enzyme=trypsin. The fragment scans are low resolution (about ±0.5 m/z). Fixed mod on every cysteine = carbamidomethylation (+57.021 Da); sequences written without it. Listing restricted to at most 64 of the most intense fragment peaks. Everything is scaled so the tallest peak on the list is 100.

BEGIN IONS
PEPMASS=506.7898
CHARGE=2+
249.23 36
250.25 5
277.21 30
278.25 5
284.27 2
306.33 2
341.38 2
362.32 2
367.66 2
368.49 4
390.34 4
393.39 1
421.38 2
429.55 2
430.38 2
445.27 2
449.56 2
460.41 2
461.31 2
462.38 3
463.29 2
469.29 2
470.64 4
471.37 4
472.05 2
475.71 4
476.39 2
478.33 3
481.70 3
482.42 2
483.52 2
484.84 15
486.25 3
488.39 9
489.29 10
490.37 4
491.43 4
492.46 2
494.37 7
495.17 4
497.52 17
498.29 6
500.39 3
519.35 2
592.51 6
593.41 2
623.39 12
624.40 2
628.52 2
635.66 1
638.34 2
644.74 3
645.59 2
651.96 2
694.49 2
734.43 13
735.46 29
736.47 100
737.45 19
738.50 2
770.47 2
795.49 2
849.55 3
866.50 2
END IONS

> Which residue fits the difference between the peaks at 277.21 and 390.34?
For a gap of 113.13, the match is leucine or isoleucine (L/I), with residue mass 113.08.

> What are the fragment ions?
m/z 494.37: y(4)
m/z 623.39: y(5) +E
m/z 736.47: y(6) +L
m/z 849.55: y(7) +L
m/z 277.21: b(2) +YL
m/z 390.34: b(3) +L
m/z 866.50: b(7)
m/z 249.23: a(2)
m/z 624.40: y(5) M+1
m/z 737.45: y(6) M+1

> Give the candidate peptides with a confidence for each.
#1 YLLEYLAK [high]

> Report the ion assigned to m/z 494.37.
Identity of m/z 494.37: y(4) - the last 4 residues (YLAK), charge 1+.

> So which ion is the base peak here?
m/z 736.47 is y(6): the last 6 residues (LEYLAK), charge 1+.